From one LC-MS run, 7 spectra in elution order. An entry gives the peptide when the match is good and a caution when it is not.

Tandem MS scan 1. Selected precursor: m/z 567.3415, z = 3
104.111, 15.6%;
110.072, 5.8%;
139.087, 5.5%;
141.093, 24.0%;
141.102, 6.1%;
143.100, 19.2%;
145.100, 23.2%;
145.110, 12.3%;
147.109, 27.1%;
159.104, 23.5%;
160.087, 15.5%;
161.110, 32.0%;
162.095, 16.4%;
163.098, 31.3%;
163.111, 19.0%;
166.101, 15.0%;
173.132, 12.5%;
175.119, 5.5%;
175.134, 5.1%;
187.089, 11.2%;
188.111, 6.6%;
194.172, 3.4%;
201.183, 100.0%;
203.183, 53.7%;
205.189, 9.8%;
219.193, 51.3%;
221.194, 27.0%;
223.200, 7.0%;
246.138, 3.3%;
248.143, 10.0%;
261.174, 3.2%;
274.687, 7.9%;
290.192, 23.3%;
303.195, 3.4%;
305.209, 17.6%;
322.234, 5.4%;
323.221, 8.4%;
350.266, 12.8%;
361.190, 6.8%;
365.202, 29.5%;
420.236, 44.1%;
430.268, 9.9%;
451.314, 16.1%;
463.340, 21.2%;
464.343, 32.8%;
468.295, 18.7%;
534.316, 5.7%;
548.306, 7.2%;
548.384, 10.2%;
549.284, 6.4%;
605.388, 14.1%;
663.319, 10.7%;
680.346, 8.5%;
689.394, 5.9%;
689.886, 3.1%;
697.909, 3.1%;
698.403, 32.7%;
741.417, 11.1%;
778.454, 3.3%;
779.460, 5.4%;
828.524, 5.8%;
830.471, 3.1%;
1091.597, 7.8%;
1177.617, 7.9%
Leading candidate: [iTRAQ8plex]-DENK[iTRAQ8plex]GPK[iTRAQ8plex]
Estimated confidence: highly likely, 90%
Modified residues: an iTRAQ 8-plex tag on the N-terminus, an iTRAQ 8-plex tag on K4 and an iTRAQ 8-plex tag on K7 | Theoretical neutral mass: 1699.0033 Da | Bonds covered: 5 of 6 | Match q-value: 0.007 | Source protein: Peptidyl-prolyl cis-trans isomerase B (Ppib, A0A0V1ILF0) | Observed mass: 1699.003 Da | Stretches of unproven order: E2-N3
Ions assigned: 420.236 -> b_1; 305.209 -> tag ion; 451.314 -> y_1; 605.388 -> y_3; 663.319 -> b_3; 274.687 -> y_2(2+); 548.306 -> b_4(2+); 303.195 -> y_3(2+)

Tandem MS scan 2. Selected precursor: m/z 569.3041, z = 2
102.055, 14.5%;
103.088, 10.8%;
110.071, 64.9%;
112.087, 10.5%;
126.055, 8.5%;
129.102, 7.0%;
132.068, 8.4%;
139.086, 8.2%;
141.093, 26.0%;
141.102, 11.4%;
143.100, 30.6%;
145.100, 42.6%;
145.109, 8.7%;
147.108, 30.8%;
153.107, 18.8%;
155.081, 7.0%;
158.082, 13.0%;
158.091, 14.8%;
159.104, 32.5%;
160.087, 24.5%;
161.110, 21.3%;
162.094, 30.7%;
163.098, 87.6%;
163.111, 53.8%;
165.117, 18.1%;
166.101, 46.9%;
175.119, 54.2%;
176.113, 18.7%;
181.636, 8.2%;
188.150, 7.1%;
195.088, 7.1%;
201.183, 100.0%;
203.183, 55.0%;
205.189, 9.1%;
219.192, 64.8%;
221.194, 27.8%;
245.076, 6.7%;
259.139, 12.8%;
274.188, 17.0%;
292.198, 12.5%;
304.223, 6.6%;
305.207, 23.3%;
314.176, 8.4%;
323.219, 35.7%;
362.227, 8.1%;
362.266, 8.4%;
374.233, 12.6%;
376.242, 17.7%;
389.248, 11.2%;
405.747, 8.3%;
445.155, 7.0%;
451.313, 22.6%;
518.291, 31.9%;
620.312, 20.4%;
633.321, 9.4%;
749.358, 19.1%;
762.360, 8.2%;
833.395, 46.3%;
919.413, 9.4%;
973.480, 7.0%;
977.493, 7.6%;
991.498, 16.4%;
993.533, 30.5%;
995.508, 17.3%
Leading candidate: [iTRAQ8plex]-AEDEITR
Estimated confidence: highly likely, 85%
Other possibilities: something unlisted (less likely, 15%)
Modified residues: an iTRAQ 8-plex tag on the N-terminus | Theoretical neutral mass: 1136.5980 Da | Bonds covered: 5 of 6 | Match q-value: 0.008 | Source protein: ADP-ribose pyrophosphatase, mitochondrial (Nudt9, A0A0V1F0D3) | Observed mass: 1136.594 Da | Stretches of unproven order: I5-T6
Ions assigned: 175.119 -> y_1; 518.291 -> y_4; 620.312 -> b_3; 749.358 -> b_4; 158.091 -> y_1-17; 102.055 -> immonium E; 259.139 -> y_2-17; 389.248 -> y_3; 112.087 -> immonium R-17; 633.321 -> y_5; 762.360 -> y_6

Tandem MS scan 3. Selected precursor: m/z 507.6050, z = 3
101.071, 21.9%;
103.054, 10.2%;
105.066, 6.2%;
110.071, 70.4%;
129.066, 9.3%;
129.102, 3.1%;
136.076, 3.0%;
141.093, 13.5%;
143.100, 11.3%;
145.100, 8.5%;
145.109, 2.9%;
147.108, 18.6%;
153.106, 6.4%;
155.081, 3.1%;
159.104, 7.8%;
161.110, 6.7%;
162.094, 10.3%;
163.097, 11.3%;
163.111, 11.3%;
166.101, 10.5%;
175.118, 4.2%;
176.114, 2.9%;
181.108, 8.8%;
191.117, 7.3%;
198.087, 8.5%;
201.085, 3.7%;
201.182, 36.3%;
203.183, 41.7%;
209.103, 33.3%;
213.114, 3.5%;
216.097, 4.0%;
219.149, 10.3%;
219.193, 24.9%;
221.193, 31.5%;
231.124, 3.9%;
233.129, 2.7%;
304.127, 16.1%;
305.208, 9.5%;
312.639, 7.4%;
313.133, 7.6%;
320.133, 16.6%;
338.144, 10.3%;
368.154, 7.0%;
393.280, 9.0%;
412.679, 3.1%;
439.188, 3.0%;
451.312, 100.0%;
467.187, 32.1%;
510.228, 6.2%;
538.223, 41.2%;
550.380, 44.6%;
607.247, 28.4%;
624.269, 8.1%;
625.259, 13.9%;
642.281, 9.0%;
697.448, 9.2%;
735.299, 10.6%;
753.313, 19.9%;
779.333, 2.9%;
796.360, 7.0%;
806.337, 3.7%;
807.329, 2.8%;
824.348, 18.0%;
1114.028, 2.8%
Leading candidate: HAEEASQAFVK[iTRAQ8plex]
Estimated confidence: almost certain, 99%
Modified residues: an iTRAQ 8-plex tag on K11 | Theoretical neutral mass: 1519.7938 Da | Bonds covered: 9 of 10 | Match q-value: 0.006 | Observed mass: 1519.793 Da | Stretches of unproven order: H1-A2
Ions assigned: 451.312 -> y_1; 110.071 -> immonium H; 550.380 -> y_2; 538.223 -> b_5; 209.103 -> b_2; 467.187 -> b_4; 607.247 -> b_6-18; 101.071 -> immonium Q; 753.313 -> b_7; 824.348 -> b_8; 320.133 -> b_3-18; 304.127 -> b_6-18(2+); 625.259 -> b_6; 735.299 -> b_7-18; 338.144 -> b_3; 697.448 -> y_3; 181.108 -> a_2; 198.087 -> SQ-18 internal; 313.133 -> b_6(2+); 368.154 -> b_7-18(2+); 796.360 -> a_8; 510.228 -> a_5; 216.097 -> SQ internal; 806.337 -> b_8-18; 201.085 -> AE internal; 412.679 -> b_8(2+); 807.329 -> b_8-17

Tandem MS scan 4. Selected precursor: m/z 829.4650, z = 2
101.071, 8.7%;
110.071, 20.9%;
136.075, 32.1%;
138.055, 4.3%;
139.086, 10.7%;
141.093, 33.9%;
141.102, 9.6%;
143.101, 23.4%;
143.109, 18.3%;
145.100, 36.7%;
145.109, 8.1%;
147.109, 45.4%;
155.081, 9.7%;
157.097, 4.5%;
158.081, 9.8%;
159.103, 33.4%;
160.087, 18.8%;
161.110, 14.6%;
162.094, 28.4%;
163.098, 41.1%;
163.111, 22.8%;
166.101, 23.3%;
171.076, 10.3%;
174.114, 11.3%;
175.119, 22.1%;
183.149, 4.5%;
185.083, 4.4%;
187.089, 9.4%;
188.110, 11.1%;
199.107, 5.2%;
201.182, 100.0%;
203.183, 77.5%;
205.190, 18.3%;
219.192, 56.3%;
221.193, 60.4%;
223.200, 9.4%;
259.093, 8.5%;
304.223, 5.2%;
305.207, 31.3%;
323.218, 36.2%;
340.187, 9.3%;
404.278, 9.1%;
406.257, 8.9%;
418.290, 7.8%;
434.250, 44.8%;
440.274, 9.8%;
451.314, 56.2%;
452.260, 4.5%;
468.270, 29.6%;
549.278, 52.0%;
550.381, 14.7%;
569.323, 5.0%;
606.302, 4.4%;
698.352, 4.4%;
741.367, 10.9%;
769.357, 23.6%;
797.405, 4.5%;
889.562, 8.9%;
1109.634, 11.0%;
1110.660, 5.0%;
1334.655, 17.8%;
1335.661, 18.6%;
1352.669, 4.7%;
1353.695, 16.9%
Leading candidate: [iTRAQ8plex]-EN[Deamidated]GYPLEVK[iTRAQ8plex]
Estimated confidence: almost certain, 98%
Modified residues: an iTRAQ 8-plex tag on the N-terminus, deamidation on N2 and an iTRAQ 8-plex tag on K9 | Theoretical neutral mass: 1656.9184 Da | Bonds covered: 6 of 8 | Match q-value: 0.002 | Observed mass: 1656.915 Da | Stretches of unproven order: P5-E7
Ions assigned: 451.314 -> y_1; 549.278 -> b_2; 434.250 -> b_1; 136.075 -> immonium Y; 769.357 -> b_4; 550.381 -> y_2; 1109.634 -> y_7; 741.367 -> a_4; 406.257 -> a_1; 889.562 -> y_5; 606.302 -> b_3

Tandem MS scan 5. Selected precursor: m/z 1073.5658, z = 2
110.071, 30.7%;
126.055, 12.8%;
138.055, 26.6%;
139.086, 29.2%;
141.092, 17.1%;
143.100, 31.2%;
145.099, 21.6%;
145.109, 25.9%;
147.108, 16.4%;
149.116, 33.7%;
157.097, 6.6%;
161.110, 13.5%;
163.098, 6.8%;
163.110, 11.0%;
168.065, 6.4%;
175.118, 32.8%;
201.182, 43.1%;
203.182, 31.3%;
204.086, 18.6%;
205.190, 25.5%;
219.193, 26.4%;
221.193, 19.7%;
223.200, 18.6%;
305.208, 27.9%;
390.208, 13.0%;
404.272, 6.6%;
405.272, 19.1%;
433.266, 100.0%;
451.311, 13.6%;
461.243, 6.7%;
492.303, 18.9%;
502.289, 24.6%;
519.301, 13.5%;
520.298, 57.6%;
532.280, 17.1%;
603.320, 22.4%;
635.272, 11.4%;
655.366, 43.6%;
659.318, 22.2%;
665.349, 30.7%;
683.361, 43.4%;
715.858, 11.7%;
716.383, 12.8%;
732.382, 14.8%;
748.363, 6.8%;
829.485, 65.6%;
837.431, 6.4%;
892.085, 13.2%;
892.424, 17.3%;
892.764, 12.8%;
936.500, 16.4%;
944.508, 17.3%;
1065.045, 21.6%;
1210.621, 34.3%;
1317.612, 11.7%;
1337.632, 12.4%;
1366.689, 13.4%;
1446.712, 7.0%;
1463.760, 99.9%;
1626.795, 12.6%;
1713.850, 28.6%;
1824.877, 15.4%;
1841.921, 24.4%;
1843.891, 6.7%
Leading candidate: [iTRAQ8plex]-QSYPGVHEDLIAAASQR
Estimated confidence: more likely than not, 75%
Other possibilities: something unlisted (less likely, 25%)
Observed mass: 2145.117 Da
Ions assigned: 433.266 -> b_1; 1463.760 -> y_14; 829.485 -> y_8; 520.298 -> b_2; 655.366 -> a_3; 683.361 -> b_3; 1210.621 -> y_11; 175.118 -> y_1; 110.071 -> immonium H; 665.349 -> b_3-18; 1713.850 -> y_16; 305.208 -> tag ion; 502.289 -> b_2-18; 603.320 -> y_6; 659.318 -> b_9(2+); 1065.045 -> prec-17(2+); 405.272 -> a_1; 492.303 -> a_2; 944.508 -> y_9; 532.280 -> y_5; 936.500 -> b_6; 732.382 -> y_14(2+); 1366.689 -> y_13; 390.208 -> y_3; 1626.795 -> y_15; 715.858 -> b_10(2+); 1317.612 -> b_9; 635.272 -> PGVHED internal; 1446.712 -> y_14-17; 461.243 -> y_4; 157.097 -> GV internal; 837.431 -> b_5

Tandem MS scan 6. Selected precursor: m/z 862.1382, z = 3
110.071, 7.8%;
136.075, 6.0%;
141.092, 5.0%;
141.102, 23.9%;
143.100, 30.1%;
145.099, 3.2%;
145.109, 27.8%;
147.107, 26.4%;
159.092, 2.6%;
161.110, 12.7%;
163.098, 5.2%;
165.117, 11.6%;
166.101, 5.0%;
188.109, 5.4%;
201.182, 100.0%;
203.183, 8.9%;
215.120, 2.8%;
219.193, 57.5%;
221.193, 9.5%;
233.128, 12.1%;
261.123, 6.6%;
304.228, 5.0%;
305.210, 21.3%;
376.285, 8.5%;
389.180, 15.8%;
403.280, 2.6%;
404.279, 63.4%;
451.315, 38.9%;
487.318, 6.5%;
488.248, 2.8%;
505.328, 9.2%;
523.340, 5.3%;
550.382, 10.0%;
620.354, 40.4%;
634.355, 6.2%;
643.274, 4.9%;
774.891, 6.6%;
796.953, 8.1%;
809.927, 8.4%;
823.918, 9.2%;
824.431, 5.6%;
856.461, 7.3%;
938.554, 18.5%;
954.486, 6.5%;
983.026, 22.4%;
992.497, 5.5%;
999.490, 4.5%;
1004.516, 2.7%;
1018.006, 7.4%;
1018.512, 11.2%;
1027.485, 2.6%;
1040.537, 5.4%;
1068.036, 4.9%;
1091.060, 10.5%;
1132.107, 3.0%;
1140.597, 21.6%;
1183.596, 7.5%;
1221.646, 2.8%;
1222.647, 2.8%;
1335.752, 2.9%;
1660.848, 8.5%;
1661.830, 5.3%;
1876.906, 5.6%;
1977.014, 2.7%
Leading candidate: [iTRAQ8plex]-VTN[Deamidated]GWETRPNSVPYQVK[iTRAQ8plex]
Estimated confidence: almost certain, 99%
Modified residues: an iTRAQ 8-plex tag on the N-terminus, deamidation on N3 and an iTRAQ 8-plex tag on K17 | Theoretical neutral mass: 2583.3907 Da | Bonds covered: 8 of 16 | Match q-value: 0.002 | Observed mass: 2583.393 Da | Stretches of unproven order: G4-E6, T7-R8, P9-V12, P13-Q15
Ions assigned: 404.279 -> b_1; 620.354 -> b_3; 451.315 -> y_1; 983.026 -> y_14(2+); 305.210 -> tag ion; 938.554 -> y_5; 389.180 -> PYQ internal; 1018.512 -> b_15(2+)+i; 1091.060 -> y_16(2+); 550.382 -> y_2; 505.328 -> b_2; 823.918 -> b_12(2+); 376.285 -> a_1; 796.953 -> y_11(2+); 1018.006 -> b_15(2+); 856.461 -> prec-17(3+); 487.318 -> b_2-18; 136.075 -> immonium Y; 992.497 -> b_6; 1040.537 -> y_15(2+); 1335.752 -> y_9; 488.248 -> VPYQ internal; 159.092 -> immonium W

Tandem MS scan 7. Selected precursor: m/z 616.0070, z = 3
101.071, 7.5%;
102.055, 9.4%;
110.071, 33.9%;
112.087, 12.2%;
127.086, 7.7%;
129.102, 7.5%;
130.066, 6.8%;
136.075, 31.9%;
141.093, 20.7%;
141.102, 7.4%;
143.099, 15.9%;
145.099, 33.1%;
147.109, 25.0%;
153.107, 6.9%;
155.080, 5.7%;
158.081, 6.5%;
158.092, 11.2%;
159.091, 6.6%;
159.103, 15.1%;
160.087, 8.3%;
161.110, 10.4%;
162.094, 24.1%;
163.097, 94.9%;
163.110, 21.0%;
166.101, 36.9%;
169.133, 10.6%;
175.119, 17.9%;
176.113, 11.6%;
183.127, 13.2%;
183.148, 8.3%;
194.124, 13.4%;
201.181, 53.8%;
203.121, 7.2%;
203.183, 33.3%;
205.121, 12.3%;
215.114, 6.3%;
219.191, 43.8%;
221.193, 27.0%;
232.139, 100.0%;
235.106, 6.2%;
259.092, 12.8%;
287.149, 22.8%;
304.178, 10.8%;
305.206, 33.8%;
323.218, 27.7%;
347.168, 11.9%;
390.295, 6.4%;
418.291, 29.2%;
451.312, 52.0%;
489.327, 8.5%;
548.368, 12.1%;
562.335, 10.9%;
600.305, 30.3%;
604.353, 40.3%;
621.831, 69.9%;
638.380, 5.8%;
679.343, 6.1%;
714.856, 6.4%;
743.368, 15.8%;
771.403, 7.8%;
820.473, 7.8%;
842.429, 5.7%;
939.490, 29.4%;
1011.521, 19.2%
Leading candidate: [iTRAQ8plex]-IAN[Deamidated]FRPVGPLEN[Deamidated]GR
Estimated confidence: almost certain, 99%
Modified residues: an iTRAQ 8-plex tag on the N-terminus, deamidation on N3 and deamidation on N12 | Theoretical neutral mass: 1845.0052 Da | Bonds covered: 9 of 13 | Observed mass: 1844.999 Da | Stretches of unproven order: F4-R5, G8-E11
Ions assigned: 232.139 -> y_2; 621.831 -> y_11(2+); 604.353 -> b_3; 939.490 -> y_9; 418.291 -> b_1; 175.119 -> y_1; 743.368 -> y_7; 112.087 -> immonium R-17; 347.168 -> y_3; 158.092 -> y_1-17; 102.055 -> immonium E; 489.327 -> b_2; 390.295 -> a_1; 714.856 -> y_13(2+); 215.114 -> y_2-17; 679.343 -> y_12(2+); 842.429 -> y_8

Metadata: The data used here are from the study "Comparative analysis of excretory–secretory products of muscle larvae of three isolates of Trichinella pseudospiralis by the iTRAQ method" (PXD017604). The biological source of the sample is Trichinella pseudospiralis. Excretory-secretory products of muscle larvae from three geographic isolates of Trichinella pseudospiralis (Russia, USA, Australia) were compared by iTRAQ-based quantitative proteomics. Each isolate was labelled with two iTRAQ channels, and all six were pooled, so every run holds all isolates. The sample: material: excretory-secretory products of muscle larvae; time: muscle larva stage; isolates mixed: USA, Australia, Russia (2 channels each). The protein sample was treated with trypsin for digestion. Instrument | Q Exactive.